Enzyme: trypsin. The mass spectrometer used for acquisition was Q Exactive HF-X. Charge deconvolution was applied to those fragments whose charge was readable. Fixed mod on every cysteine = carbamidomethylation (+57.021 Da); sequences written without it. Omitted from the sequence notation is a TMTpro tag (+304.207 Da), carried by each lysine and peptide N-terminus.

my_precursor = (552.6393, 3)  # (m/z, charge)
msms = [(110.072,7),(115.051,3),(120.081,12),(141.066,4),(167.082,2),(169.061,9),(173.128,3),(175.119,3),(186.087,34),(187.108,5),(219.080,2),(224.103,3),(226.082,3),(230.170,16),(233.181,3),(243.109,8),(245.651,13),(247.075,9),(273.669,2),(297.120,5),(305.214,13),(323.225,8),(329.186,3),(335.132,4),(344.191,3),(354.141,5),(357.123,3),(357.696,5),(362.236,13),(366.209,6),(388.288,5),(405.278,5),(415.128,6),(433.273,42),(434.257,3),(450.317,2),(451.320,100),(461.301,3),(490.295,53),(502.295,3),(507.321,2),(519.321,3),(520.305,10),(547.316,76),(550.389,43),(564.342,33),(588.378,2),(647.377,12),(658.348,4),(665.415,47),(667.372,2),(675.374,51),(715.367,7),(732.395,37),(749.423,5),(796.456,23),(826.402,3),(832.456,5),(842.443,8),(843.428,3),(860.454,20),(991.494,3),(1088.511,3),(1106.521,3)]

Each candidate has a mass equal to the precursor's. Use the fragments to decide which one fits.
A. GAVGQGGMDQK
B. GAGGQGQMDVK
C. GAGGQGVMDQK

B = GAGGQGQMDVK. The b and y ions that match come to 3 for A, 13 for B and 7 for C.

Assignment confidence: very high, 99%
Ions assigned: 451.320 is y1; 550.389 is y2; 665.415 is y3; 796.456 is y4; 362.236 is b1; 433.273 is b2; 490.295 is b3; 547.316 is b4; 675.374 is b5; 732.395 is b6; 860.454 is b7; 991.494 is b8; 1106.521 is b9; 658.348 is b5-NH3; 715.367 is b6-NH3; 842.443 is b7-H2O; 843.428 is b7-NH3; 1088.511 is b9-H2O; 405.278 is a2; 519.321 is a4; 647.377 is a5; 832.456 is a7; 115.051 is GG internal; 186.087 is GQ internal; 219.080 is MD-CO internal; 243.109 is GGQ internal; 247.075 is MD internal; 305.214 is whole tag